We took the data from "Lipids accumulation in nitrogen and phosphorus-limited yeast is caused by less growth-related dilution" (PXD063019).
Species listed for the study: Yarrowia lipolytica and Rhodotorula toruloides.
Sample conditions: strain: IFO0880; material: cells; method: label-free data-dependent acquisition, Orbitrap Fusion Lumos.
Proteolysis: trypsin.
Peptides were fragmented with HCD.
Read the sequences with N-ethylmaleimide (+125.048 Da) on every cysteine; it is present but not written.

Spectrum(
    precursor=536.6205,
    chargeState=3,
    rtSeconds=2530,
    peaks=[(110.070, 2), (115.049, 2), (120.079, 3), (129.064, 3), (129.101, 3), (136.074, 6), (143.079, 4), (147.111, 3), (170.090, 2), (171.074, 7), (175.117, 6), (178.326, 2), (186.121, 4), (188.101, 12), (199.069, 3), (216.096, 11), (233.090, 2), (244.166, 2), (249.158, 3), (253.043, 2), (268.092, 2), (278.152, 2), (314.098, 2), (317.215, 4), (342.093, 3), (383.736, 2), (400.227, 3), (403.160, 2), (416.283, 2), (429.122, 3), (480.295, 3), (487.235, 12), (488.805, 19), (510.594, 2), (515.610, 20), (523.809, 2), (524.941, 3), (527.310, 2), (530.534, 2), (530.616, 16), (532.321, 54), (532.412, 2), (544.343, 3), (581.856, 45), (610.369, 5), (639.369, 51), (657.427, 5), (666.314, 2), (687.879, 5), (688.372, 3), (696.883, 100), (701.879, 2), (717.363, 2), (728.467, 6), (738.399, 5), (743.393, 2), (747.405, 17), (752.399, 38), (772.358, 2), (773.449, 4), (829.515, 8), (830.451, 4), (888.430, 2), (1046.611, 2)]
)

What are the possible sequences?
#1 NTDDVSPIRPLPQR (near certain)

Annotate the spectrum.
696.883,y12++
532.321,y9++
639.369,y11++
581.856,y10++
488.805,y8++
747.405,y13++
530.616,precursor-H2O+++
188.101,a2
216.096,b2
175.117,y1
738.399,y13-H2O++
687.879,y12-H2O++
610.369,y5
199.069,b2-NH3
400.227,y3
688.372,y12-NH3++
480.295,y8-NH3++
429.122,b4-NH3
717.363,b13++
314.098,b3-NH3
383.736,y6++
523.809,y9-NH3++
1046.611,y9-NH3

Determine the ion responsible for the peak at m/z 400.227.
The peak at m/z 400.227 belongs to y3, i.e. the last 3 residues (PQR), charge 1+.

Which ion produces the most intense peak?
The signal at m/z 696.883 is annotated y12++: the last 12 residues (DDVSPIRPLPQR), charge 2+.

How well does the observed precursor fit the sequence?
Error -1.9 ppm vs. calculated m/z 536.6215.

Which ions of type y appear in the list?
y1, y3, y5, y6, y8, y9, y10, y11, y12 and y13.